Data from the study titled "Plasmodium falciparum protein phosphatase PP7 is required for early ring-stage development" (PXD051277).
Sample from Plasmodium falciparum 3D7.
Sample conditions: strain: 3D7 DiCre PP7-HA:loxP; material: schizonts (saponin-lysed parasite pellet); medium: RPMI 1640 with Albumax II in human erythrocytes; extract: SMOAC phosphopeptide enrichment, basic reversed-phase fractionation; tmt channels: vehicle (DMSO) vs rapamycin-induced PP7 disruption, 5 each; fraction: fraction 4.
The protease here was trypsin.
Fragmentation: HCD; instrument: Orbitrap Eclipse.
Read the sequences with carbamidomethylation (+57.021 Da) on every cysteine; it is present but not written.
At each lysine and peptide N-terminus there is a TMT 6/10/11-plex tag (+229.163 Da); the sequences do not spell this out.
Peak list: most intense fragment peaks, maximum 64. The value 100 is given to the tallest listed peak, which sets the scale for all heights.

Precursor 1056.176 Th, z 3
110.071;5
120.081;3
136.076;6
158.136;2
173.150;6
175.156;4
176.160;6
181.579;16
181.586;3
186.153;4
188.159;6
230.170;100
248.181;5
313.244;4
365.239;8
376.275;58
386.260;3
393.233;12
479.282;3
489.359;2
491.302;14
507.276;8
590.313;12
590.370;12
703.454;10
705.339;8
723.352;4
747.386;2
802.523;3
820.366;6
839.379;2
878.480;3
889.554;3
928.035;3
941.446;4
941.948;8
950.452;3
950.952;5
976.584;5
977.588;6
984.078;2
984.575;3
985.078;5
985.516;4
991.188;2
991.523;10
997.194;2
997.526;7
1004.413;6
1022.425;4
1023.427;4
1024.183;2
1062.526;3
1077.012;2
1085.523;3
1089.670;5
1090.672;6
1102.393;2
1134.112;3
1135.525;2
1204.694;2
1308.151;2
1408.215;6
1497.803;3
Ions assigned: tag ion (230.170), y1 (376.275), y2 (491.302), y3 (590.370), b3-H3PO4 (590.313), b1 (393.233), y4 (703.454), a1 (365.239), b2 (507.276), b4-H3PO4 (705.339), b5-H3PO4 (820.366), immonium Y (136.076), y8 13C (1090.672), y8 (1089.670), y7 (976.584), b7-H3PO4 13C (1023.427), b7-H3PO4 (1022.425), a2 (479.282), y5 (802.523), y6 (889.554), b7-H2O (1102.393), y9 (1204.694)
Hits:
* YNT[Phospho]DDSDIKY[Phospho]EDISSVIVDK (prob. 65%)
* YNT[Phospho]DDS[Phospho]DIKYEDISSVIVDK (prob. 30%)
* YNTDDS[Phospho]DIKY[Phospho]EDISSVIVDK (prob. 5%)
Localization is not certain.
Taxon: Plasmodium falciparum